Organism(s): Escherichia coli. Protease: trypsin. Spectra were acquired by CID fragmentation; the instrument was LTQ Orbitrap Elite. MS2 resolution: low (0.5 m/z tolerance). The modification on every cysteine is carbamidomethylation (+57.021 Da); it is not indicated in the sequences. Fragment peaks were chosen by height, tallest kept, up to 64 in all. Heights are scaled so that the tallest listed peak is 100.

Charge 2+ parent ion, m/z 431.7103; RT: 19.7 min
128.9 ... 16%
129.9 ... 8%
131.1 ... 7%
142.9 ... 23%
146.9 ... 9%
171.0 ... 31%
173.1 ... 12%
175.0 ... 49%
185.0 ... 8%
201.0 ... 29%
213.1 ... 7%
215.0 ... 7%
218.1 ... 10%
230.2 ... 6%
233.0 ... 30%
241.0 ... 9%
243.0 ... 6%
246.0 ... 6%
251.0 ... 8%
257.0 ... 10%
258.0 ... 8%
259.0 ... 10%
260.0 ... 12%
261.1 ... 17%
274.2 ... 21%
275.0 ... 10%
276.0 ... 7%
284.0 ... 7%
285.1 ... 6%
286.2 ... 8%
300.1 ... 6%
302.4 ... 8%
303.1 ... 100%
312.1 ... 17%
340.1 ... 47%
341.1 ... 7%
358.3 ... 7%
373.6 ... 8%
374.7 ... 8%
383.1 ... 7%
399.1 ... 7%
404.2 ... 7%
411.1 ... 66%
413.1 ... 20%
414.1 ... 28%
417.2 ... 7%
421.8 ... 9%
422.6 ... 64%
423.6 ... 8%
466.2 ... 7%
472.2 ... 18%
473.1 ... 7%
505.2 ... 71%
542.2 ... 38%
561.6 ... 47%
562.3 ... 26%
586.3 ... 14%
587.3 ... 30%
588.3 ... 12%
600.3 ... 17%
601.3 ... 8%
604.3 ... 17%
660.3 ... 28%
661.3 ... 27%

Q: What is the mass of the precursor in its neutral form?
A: 861.406 Da [(m/z − 1.00728) × 2].

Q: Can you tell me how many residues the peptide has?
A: Residue count: 7.

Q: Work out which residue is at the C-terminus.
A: The residue is arginine (R).

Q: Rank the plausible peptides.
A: EEVAMQR
How sure: fairly high

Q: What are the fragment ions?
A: 175.0 y1, 303.1 y2, 505.2 y4, 604.3 y5, 259.0 b2, 417.2 y3-NH3, 241.0 b2-H2O, 340.1 b3-H2O, 411.1 b4-H2O, 542.2 b5-H2O, 422.6 prec-H2O(2+)

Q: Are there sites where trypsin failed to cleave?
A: Missed cleavages: none.

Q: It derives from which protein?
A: Murein hydrolase activator EnvC (envC, P37690), residues 171 to 177.

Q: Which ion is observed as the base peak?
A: m/z 303.1 = y2; the last 2 residues (QR), charge 1+.

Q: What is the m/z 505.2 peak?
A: m/z 505.2: y4, the last 4 residues (AMQR), charge 1+.